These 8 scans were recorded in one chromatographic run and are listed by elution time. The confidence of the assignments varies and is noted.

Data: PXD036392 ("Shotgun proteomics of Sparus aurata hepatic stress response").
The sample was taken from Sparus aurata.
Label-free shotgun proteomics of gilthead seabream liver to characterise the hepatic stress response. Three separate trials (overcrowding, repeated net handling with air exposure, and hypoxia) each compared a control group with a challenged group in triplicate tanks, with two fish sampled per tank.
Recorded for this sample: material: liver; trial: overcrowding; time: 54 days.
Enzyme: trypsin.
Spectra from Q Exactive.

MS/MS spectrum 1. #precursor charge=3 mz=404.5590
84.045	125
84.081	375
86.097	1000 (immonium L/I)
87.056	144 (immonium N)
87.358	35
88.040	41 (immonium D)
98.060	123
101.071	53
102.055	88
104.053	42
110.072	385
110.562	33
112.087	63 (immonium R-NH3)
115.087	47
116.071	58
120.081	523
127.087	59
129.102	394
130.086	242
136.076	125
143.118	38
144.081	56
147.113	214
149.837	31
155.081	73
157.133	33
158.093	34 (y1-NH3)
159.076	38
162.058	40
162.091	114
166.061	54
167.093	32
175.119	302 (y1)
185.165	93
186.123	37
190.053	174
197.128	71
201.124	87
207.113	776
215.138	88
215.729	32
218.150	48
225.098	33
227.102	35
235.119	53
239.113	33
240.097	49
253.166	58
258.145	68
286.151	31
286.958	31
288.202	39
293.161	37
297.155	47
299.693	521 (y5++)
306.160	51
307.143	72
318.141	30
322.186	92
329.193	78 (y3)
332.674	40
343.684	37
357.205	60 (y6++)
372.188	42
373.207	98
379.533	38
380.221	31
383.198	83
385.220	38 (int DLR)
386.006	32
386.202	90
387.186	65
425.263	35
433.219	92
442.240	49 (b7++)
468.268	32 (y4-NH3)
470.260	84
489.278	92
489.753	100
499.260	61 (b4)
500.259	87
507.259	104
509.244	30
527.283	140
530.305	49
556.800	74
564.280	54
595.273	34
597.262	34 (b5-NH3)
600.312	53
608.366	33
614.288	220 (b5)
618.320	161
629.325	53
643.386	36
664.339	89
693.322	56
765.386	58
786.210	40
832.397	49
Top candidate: RNLDDLRGPR (confidence 80%)
Probably mixed in: SFGGVTHGPPEK (3+), giving 147.113 [y1] | 373.207 [y3] | 470.260 [y4] | 527.283 [y5] | 664.339 [y6] | 765.386 [y7]

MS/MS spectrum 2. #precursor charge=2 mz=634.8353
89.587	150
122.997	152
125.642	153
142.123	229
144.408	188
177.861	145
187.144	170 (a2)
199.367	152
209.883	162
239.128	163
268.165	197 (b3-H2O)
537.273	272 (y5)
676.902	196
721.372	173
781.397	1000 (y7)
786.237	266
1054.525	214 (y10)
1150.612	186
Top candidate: ITATTPFAGYAR (confidence 90%)

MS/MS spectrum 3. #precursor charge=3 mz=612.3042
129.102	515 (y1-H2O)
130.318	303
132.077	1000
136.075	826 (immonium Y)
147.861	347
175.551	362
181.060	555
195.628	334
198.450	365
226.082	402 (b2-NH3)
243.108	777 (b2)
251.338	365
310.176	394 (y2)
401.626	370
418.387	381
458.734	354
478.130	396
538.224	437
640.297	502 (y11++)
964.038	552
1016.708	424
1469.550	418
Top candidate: NQLTVAEAEHFDAVYK (confidence 60%)

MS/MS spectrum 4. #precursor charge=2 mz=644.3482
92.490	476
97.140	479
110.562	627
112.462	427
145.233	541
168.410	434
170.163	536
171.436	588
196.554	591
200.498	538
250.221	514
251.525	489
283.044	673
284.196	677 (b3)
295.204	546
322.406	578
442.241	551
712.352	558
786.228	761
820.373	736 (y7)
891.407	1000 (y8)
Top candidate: IGIIADLDTNSR (confidence 90%)

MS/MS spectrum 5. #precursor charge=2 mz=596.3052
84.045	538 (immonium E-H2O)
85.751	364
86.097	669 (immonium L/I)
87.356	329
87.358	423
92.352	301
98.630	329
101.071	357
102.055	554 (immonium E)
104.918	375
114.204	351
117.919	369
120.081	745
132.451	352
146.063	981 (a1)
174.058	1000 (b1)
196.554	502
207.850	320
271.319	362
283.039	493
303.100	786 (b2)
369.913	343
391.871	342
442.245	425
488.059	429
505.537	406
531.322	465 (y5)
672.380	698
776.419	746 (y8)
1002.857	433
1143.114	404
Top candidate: [+42.0106]-MELGSTVSAVR (confidence 90%)

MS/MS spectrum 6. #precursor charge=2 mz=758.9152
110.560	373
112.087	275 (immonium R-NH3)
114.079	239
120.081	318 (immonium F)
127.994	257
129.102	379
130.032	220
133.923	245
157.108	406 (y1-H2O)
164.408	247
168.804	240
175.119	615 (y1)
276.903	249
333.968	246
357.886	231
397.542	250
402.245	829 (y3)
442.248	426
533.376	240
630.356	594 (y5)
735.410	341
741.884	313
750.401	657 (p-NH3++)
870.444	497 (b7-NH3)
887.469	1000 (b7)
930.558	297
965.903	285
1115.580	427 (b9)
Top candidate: RQFNLLDIDNLR (confidence 90%)

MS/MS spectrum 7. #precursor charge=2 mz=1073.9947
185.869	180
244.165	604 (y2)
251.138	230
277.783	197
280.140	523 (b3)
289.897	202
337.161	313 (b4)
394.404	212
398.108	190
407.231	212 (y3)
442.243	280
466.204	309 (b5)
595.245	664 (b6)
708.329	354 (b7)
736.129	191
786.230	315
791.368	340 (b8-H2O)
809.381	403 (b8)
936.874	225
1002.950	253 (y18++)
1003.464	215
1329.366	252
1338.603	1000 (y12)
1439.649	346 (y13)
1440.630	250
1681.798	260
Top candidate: AAHGEEITPEDVMSAAMYPK (confidence 90%)

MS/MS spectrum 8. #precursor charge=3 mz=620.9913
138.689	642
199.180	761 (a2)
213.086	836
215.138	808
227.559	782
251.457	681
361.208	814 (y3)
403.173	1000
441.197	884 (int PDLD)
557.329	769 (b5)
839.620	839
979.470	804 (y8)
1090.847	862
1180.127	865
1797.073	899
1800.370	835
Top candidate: LLTQTPDLDLDQFVDK (confidence 60%)